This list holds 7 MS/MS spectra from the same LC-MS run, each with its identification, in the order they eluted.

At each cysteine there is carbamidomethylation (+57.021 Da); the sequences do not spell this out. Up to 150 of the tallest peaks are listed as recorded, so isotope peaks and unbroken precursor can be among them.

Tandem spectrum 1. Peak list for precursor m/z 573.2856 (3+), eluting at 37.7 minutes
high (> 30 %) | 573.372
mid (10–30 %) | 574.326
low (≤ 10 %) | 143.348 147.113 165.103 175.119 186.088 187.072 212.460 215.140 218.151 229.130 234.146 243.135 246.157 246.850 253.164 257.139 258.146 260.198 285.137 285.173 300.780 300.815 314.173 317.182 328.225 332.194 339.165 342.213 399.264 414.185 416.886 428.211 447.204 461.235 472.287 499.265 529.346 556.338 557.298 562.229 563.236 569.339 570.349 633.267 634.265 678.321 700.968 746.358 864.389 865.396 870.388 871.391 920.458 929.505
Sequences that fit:
- FHEHTHSSSVPPSLR (0.90)
Molecular formula: C75H112N24O23
Monoisotopic mass: 1716.8332 Da
Species: Rattus norvegicus
Explained peaks: 175.12 y1; 472.29 y4; 569.34 y5; 285.17 y5++; 929.51 y9; 285.14 b2; 257.14 a2

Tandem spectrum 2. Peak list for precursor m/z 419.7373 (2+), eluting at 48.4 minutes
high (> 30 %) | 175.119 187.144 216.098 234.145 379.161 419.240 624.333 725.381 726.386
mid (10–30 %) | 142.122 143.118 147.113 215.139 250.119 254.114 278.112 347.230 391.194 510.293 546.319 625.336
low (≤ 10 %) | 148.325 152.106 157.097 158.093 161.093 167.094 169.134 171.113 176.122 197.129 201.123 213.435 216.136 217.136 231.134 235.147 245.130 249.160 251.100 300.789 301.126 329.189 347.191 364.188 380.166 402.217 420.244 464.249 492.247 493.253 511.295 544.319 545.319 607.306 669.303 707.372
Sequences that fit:
- ITNYLSK (0.99)
Molecular formula: C38H63N9O12
Monoisotopic mass: 837.4596 Da
Species: Rattus norvegicus
Explained peaks: 147.11 y1; 234.15 y2; 347.23 y3; 510.29 y4; 624.33 y5; 725.38 y6; 215.14 b2; 492.25 b4; 216.14 y2-H2O; 607.31 y5-NH3; 707.37 y6-H2O; 197.13 b2-H2O; 187.14 a2; 464.25 a4; 201.12 internal-LS; 216.10 internal-TN; 250.12 internal-NY-CO; 278.11 internal-NY; 364.19 internal-YLS; 379.16 internal-TNY; 391.19 internal-NYL; 235.15 y2 isotope; 380.17 internal-TNY isotope; 511.30 y4 isotope; 625.34 y5 isotope; 726.39 y6 isotope

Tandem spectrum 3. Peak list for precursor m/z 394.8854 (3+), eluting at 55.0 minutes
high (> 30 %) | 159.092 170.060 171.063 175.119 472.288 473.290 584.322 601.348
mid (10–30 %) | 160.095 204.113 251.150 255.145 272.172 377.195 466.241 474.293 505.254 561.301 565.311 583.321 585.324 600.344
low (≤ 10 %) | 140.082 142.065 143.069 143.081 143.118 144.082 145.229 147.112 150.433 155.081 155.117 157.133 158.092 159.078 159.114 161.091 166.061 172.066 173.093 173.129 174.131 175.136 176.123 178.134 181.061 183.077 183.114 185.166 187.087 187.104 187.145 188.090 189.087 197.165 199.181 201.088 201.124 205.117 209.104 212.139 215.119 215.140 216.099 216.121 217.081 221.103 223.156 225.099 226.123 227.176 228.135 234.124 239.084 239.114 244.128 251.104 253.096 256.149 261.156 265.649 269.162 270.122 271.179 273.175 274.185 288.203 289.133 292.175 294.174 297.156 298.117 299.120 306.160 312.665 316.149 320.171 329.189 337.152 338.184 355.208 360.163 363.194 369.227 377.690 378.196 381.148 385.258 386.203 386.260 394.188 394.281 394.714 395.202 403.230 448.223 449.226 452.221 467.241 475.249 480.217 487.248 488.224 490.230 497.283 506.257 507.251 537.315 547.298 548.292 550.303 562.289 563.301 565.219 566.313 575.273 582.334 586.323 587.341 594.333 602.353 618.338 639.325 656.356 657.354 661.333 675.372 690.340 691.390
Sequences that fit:
- LHSQVLQAMR (0.99)
Molecular formula: C50H87N17O14S
Monoisotopic mass: 1181.6339 Da
Explained peaks: 175.12 y1; 306.16 y2; 377.20 y3; 505.25 y4; 618.34 y5; 251.15 b2; 338.18 b3; 466.24 b4; 565.31 b5; 158.09 y1-NH3; 289.13 y2-NH3; 487.25 y4-H2O; 488.22 y4-NH3; 320.17 b3-H2O; 448.22 b4-H2O; 547.30 b5-H2O; 548.29 b5-NH3; 223.16 a2; 537.32 a5; 176.12 y1 isotope; 378.20 y3 isotope; 449.23 b4-H2O isotope; 467.24 b4 isotope; 506.26 y4 isotope; 566.31 b5 isotope

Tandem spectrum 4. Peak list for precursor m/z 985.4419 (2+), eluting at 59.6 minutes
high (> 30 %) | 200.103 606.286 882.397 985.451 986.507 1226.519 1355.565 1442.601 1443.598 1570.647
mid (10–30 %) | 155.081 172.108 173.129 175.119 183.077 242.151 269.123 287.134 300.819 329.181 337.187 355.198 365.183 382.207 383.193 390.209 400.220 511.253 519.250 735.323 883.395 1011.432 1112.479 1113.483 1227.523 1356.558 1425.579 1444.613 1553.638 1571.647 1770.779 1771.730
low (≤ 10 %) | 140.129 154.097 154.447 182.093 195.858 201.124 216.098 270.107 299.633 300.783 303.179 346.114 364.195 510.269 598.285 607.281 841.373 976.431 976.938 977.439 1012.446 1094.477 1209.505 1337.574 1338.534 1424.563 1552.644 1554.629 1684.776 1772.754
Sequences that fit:
- QASLQSENTEFESESQR (0.99)
Molecular formula: C79H124N24O35
Monoisotopic mass: 1968.8661 Da
Species: Rattus norvegicus
Explained peaks: 175.12 y1; 303.18 y2; 390.21 y3; 519.25 y4; 606.29 y5; 735.32 y6; 882.40 y7; 1011.43 y8; 1112.48 y9; 1226.52 y10; 1355.57 y11; 1442.60 y12; 1570.65 y13; 1770.78 y15; 200.10 b2; 287.13 b3; 400.22 b4; 1094.48 y9-H2O; 1209.51 y10-NH3; 1337.57 y11-H2O; 1338.53 y11-NH3; 1424.56 y12-H2O; 1425.58 y12-NH3; 1552.64 y13-H2O; 1553.64 y13-NH3; 182.09 b2-H2O; 183.08 b2-NH3; 269.12 b3-H2O; 270.11 b3-NH3; 382.21 b4-H2O; 383.19 b4-NH3; 510.27 b5-H2O; 511.25 b5-NH3; 598.29 b6-NH3; 841.37 b8-NH3; 172.11 a2; 976.43 precursor-H2O++; 173.13 internal-SL-CO; 201.12 internal-SL; 216.10 internal-QS; 242.15 internal-LQ; 329.18 internal-SLQ; 883.40 y7 isotope; 976.94 precursor-H2O++ isotope; 977.44 precursor-H2O++ 2nd isotope; 1113.48 y9 isotope; 1227.52 y10 isotope; 1356.56 y11 isotope; 1443.60 y12 isotope; 1444.61 y12 2nd isotope; 1554.63 y13-NH3 isotope; 1571.65 y13 isotope

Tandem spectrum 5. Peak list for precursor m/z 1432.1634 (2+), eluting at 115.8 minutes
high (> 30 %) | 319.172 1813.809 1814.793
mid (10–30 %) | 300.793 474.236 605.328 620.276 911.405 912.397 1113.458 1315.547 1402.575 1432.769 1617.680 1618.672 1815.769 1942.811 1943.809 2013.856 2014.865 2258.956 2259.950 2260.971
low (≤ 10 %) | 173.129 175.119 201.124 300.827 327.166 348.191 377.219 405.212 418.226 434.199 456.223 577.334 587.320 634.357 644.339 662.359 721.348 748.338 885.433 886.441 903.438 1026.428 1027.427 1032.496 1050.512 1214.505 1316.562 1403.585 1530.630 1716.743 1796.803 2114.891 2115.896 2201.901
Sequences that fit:
- SIFSGIGSTAEPVSQSTTSDYQWDGSR (0.90)
Molecular formula: C122H183N33O47
Monoisotopic mass: 2862.2944 Da
Species: Rattus norvegicus
Explained peaks: 175.12 y1; 319.17 y3; 434.20 y4; 620.28 y5; 748.34 y6; 911.41 y7; 1026.43 y8; 1113.46 y9; 1214.51 y10; 1315.55 y11; 1402.58 y12; 1530.63 y13; 1617.68 y14; 1716.74 y15; 1813.81 y16; 1942.81 y17; 2013.86 y18; 2114.89 y19; 2258.96 y21; 201.12 b2; 348.19 b3; 605.33 b6; 662.36 b7; 1050.51 b11; 474.24 b5-H2O; 587.32 b6-H2O; 644.34 b7-H2O; 1032.50 b11-H2O; 173.13 a2; 577.33 a6; 634.36 a7; 405.21 internal-IFSG; 1027.43 y8 isotope; 1403.59 y12 isotope; 1618.67 y14 isotope; 1943.81 y17 isotope; 2014.87 y18 isotope; 2115.90 y19 isotope; 2259.95 y21 isotope; 2260.97 y21 2nd isotope

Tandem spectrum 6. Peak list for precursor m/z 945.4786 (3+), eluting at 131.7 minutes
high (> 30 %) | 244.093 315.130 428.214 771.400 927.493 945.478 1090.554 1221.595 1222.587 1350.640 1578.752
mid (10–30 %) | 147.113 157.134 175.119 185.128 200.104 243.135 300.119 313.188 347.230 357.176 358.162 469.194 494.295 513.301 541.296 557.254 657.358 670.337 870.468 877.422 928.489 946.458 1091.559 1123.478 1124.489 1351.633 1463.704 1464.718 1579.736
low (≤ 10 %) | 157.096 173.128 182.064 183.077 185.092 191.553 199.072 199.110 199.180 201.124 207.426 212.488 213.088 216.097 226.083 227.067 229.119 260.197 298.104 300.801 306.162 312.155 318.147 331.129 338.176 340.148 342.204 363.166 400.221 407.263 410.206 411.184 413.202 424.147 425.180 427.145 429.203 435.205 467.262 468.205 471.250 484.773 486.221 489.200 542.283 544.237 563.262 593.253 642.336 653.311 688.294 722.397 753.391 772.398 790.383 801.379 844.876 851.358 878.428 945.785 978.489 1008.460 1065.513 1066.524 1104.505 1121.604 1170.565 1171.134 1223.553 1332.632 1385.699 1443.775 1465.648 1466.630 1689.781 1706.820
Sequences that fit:
- SPDLKFETFPTSVSKDELENYFIK (0.90)
Molecular formula: C131H196N28O42
Monoisotopic mass: 2833.4062 Da
Explained peaks: 147.11 y1; 260.20 y2; 407.26 y3; 1170.57 y9; 1385.70 y11; 185.09 b2; 300.12 b3; 413.20 b4; 541.30 b5; 1065.51 b9; 1350.64 b12; 1332.63 b12-H2O; 157.10 a2; 513.30 a5; 945.48 precursor+++; 1066.52 b9 isotope; 1351.63 b12 isotope
Another precursor seems to contribute: IAQDLEMYGVNYFSIK, charge 2, m/z 945.97; its peaks: 185.13 b2; 313.19 b3; 347.23 y3; 428.21 b4; 494.30 y4; 657.36 y5; 670.34 b6; 771.40 y6; 801.38 b7; 870.47 y7; 927.49 y8; 1090.55 y9; 1221.60 y10; 1578.75 y13

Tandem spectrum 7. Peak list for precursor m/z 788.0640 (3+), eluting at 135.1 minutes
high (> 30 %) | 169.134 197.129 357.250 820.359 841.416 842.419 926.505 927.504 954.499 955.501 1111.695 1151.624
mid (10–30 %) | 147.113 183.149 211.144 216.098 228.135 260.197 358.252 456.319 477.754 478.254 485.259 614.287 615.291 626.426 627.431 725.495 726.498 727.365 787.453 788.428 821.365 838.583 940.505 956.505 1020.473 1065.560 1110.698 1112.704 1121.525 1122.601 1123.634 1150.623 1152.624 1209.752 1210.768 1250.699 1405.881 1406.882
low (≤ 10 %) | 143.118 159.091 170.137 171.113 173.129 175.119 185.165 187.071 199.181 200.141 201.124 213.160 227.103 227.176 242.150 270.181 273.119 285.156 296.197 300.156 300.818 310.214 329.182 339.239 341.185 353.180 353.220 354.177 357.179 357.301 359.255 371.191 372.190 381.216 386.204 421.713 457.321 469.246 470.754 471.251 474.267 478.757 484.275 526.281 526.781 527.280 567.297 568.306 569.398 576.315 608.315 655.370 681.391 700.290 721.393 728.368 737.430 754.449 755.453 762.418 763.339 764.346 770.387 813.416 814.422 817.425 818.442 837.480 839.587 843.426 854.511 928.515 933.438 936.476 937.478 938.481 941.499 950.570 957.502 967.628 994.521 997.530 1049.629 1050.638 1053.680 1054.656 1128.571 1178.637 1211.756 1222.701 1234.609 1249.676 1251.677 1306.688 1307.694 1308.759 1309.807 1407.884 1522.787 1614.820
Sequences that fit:
- EGLALINGTQMITSLGCEAVER (0.90)
Molecular formula: C98H168N28O35S2
Monoisotopic mass: 2361.1668 Da
Species: Rattus norvegicus
Explained peaks: 175.12 y1; 474.27 y4; 763.34 y6; 820.36 y7; 933.44 y8; 1020.47 y9; 1121.53 y10; 1234.61 y11; 187.07 b2; 300.16 b3; 371.19 b4; 484.28 b5; 997.53 b10; 1128.57 b11; 386.20 y3-NH3; 353.18 b4-H2O; 764.35 y6 isotope; 821.37 y7 isotope

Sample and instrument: The biological source of the sample is Rattus norvegicus. Sample details: strain: Sprague-Dawley; material: liver; treatment: disulfiram; dose: 100 mg/kg body weight; medium: standard diet; time: 12 weeks. The enzyme used for digestion was trypsin. Instrument: Q Exactive, HCD.